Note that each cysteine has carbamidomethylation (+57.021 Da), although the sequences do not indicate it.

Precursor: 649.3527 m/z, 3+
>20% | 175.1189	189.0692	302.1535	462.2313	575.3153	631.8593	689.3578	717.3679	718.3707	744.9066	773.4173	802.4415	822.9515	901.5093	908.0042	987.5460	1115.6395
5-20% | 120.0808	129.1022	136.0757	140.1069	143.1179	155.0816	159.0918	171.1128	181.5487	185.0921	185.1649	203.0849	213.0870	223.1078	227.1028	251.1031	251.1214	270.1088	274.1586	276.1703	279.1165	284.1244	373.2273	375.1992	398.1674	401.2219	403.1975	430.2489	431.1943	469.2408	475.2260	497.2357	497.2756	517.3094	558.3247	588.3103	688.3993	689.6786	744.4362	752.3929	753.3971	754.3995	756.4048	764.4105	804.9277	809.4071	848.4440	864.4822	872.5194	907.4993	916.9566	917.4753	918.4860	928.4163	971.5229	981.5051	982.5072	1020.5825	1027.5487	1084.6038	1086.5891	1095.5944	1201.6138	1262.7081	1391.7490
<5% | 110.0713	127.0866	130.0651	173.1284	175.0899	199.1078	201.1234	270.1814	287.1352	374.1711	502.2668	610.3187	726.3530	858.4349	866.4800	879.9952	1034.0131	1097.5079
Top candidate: MGIVGPEFKDK[Propionyl]LLSAER
Confidence: strong
Modifications: propionylation on K11; Elemental formula: C87H144N22O26S; Calculated mass: 1945.0343 Da; Mass error: +1.0 ppm; Matched intensity: 55%; Cleavages seen: 15 of 16; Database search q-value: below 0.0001; From protein: Plectin (PLEC, Q15149); Position in protein: 4130-4146; Order not shown by the fragments: A15-E16
Fragment ions:
120.08: imm. F
127.09: int(GP-CO)
143.12: int(GI-CO)
155.08: int(GP)
171.11: int(GI)
173.13: int(LS-CO)
175.12: y1+
189.07: b2+
199.11: int(PE-CO)
201.12: int(LS)
223.11: y4-NH3++
227.10: int(PE)
270.18: int(GIV)
274.16: a3+
276.17: int(FK)
284.12: int(GPE)
287.14: y2-NH3+
302.15: b3+
373.23: a4+
374.17: int(PEF)
375.20: y3+
401.22: b4+
431.19: int(GPEF)
462.23: y4+
502.27: int(PEFK)
558.32: y9++
575.32: y5+
631.86: y10++
688.40: y6+
744.91: y12++
764.41: y13-H2O++
773.42: y13++
822.95: y14++
872.52: y7+
908.00: y16++
987.55: y8+
1115.64: y9+
1262.71: y10+
1391.75: y11+

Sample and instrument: Species in the dataset: Escherichia coli and Homo sapiens. Sample details: strain: A549; material: cells; treatment: no fixation; dose: 1 mM labeling reagent; time: 30 min labeling; medium: Ham's F-12K with 10% FBS. Digestion enzyme: trypsin. MS instrument: Orbitrap Eclipse | fragmentation: HCD.